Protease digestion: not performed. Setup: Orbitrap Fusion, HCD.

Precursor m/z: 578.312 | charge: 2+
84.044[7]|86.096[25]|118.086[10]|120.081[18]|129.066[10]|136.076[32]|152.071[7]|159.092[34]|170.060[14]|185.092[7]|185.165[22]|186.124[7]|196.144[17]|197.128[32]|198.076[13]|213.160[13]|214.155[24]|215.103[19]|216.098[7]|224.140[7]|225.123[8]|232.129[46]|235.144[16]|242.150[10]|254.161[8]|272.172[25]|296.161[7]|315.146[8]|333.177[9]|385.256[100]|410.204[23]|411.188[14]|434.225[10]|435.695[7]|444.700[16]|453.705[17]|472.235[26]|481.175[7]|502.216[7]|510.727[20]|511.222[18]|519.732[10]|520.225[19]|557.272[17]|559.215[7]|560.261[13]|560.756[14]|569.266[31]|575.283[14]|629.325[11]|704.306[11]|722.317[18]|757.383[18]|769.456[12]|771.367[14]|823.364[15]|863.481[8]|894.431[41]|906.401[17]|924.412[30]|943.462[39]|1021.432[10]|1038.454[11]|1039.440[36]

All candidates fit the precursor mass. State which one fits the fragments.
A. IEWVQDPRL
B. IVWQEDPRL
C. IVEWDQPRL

(B)

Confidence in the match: 0.99
Fragment assignments: 385.26 -> y3 | 943.46 -> y7 | 159.09 -> imm(W) | 472.24 -> y7^2+ | 86.10 -> imm(L/I) | 185.17 -> a2 | 757.38 -> y6 | 771.37 -> b6 | 213.16 -> b2 | 629.33 -> y5 | 84.04 -> imm(E-H2O) | 559.22 -> internal WQED
Apparently also in the isolation window: QIADFM(+15.99)TTNV, 2+, precursor 578.27. Ions: 118.09 -> y1 | 232.13 -> y2 | 242.15 -> b2 | 333.18 -> y3 | 434.23 -> y4 | 575.28 -> b5 | 722.32 -> b6 | 823.36 -> b7 | 924.41 -> b8 | 1038.45 -> b9